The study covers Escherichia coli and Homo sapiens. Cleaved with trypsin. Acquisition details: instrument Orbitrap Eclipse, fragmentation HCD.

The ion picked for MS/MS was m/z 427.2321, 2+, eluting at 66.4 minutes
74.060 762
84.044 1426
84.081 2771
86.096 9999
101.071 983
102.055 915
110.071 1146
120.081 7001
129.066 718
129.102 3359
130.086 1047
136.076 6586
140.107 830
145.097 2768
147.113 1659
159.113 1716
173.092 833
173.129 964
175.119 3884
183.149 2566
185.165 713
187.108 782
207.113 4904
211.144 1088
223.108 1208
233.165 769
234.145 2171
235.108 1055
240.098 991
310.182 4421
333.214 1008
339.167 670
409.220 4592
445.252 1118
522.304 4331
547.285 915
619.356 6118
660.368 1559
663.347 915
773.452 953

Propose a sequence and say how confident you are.
YAPLSFR
Estimated confidence: probable
Close rivals: -

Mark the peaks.
86.096 Imm-L/I
120.081 Imm-F
136.076 Imm-Y
175.119 y1
183.149 internal PL-CO
207.113 a2
211.144 internal PL
235.108 b2
310.182 y5²⁺
409.220 y3
522.304 y4
619.356 y5

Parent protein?
Vesicle transport through interaction with t-SNAREs homolog 1B (VTI1B, Q9UEU0, Homo sapiens), residues 68 to 74.

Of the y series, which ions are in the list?
y1, y3, y4 and y5.